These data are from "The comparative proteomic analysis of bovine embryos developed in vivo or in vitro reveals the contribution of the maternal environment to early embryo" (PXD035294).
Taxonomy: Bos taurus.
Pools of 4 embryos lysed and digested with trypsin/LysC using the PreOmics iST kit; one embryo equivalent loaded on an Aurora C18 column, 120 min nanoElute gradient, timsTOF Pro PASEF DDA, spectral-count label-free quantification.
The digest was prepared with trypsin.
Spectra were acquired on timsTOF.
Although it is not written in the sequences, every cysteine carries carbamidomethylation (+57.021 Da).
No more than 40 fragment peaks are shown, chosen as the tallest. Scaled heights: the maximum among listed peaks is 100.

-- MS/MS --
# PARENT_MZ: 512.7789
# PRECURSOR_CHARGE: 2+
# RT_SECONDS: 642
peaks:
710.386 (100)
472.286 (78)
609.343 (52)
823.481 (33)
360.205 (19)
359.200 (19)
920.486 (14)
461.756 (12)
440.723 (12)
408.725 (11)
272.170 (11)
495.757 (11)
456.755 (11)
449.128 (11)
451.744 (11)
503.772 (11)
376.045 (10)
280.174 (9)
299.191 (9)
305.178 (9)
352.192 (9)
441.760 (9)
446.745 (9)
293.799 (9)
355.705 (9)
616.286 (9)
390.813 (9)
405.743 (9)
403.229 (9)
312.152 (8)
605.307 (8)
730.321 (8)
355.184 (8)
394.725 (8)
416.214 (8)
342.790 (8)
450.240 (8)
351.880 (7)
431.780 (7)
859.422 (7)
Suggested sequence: NSLTHLSPR
Match probability: 99%
Competing matches: n/a
PTMs: none
Formula: C43H73N15O14
Mass error: -2.8 ppm
Cleavages seen: 6 of 8
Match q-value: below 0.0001
Protein: Leucine rich repeat containing 15 (LRRC15, A0AAA9SWJ8)
Organism: Bos taurus
Neutral mass: 1023.543 Da
Marked peaks: y2 = 272.17, y3 = 359.20, y4 = 472.29, y5 = 609.34, y5^2+ = 305.18, y6 = 710.39, y6^2+ = 355.71, y7 = 823.48, b4 = 416.21, y8-H2O^2+ = 446.75, p-H2O^2+ = 503.77